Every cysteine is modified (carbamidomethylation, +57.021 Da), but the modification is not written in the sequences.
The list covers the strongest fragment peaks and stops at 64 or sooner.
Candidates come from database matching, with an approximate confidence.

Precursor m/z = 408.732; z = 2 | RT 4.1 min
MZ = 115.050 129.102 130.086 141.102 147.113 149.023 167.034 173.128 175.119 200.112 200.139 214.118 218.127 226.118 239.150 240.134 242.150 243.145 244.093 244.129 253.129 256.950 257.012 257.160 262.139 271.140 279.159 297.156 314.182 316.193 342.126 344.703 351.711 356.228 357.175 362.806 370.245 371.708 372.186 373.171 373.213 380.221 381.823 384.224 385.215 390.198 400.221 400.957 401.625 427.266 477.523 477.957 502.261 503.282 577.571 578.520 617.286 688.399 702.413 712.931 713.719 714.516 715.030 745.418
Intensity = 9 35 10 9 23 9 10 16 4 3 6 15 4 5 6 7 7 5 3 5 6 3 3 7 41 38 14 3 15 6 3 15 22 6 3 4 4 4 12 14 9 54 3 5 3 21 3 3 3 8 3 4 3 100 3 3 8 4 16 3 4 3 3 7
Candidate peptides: {"QGKLQDK": "high, 99%"}
Chemical formula: C34H61N11O12
Monoisotopic mass: 815.4501 Da
Cleavages seen: 6 of 6
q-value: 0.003
Protein match: SMAD/FHA domain (A0A0F7SRP3)
Neutral mass: 815.449 Da
Residues the ladder does not order: none
Peak identities: 129.102 y(1)-H2O, 130.086 y(1)-NH3, 147.113 y(1), 242.150 LQ internal, 244.093 QD internal, 244.129 y(2)-H2O, 262.139 y(2), 297.156 b(3)-NH3, 314.182 b(3), 316.193 y(5)²⁺, 344.703 y(6)²⁺, 357.175 LQD internal, 370.245 KLQ internal, 372.186 y(3)-H2O, 373.171 y(3)-NH3, 390.198 y(3), 400.221 precursor-NH3²⁺, 427.266 b(4), 503.282 y(4), 688.399 y(6)

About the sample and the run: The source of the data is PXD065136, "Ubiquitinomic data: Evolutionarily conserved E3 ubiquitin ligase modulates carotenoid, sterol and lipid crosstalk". The origin of the sample is Phaffia rhodozyma. Experimental condition: strain: CBS 6938; genotype: wild type; material: cells; time: 12 h culture; extract: K-ε-GG ubiquitin remnant peptide enrichment. Proteolytic enzyme: trypsin. Setup: Q Exactive HF-X, HCD.